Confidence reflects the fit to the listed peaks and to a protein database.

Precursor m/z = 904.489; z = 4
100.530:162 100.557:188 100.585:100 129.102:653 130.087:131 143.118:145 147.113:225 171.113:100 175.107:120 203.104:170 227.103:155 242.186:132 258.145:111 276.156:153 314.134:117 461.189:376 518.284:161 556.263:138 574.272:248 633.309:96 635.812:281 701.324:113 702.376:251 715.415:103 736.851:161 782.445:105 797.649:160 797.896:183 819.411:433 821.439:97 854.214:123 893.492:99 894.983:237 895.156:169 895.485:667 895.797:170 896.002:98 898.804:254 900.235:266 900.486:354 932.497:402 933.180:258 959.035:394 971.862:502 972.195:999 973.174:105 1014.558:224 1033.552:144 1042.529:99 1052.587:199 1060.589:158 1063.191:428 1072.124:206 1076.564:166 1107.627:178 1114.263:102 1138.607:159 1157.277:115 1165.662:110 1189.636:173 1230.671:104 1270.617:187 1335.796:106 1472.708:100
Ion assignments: 147.113: y1 +K; 276.156: y2 +E; 518.284: y4 +EI; 633.309: y5 +D; 819.411: y7 +SV; 932.497: y8 +I; 1060.589: y9 +K; 1189.636: y10 +E; 894.983: y16++; 959.035: y17++ +K; 1072.124: y19++ +II; 1107.627: y20++ +A; 782.445: y21+++ +M; 1230.671: y22++ +D; 971.862: y26+++; 1014.558: y27+++ +K; 203.104: b2 +TT; 461.189: b4 +EE; 574.272: b5 +L; 702.376: b6 +K; 1270.617: b11; 635.812: b11++; 701.324: b12++ +M; 1472.708: b13 +A; 736.851: b13++; 895.156: b24+++; 129.102: y1-H2O; 130.087: y1-NH3; 258.145: y2-H2O; 314.134: b3-H2O; 556.263: b5-H2O; 175.107: a2; 900.235: parent-NH3++++; 227.103: int(PE); 242.186: int(LK); 900.486: parent-NH3++++ iso1; 972.195: y26+++ iso1
Hits:
* TTEELKPENIDMAIIKDSGKLVEKISVDEIEK (almost certain, 99%)
Chemical formula: C157H268N38O56S
Source protein: Proteasome subunit alpha (psmA, Q6M0L9)
Location: 202-233
Organism: Methanococcus maripaludis
Neutral mass: 3613.927 Da

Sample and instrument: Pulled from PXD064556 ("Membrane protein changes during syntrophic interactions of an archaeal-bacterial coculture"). The study's record names Nitratidesulfovibrio vulgaris str. Hildenborough and Methanococcus maripaludis S2. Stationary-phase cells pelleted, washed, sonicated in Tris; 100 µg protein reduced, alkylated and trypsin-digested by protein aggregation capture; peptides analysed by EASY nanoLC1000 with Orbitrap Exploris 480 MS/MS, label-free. Sample details: treatment: monoculture; material: whole cells; medium: CCMA medium, anaerobic, 37 °C; time: stationary phase. Proteins were proteolysed with trypsin. Note that the data were acquired on Orbitrap Exploris 480 with HCD fragmentation.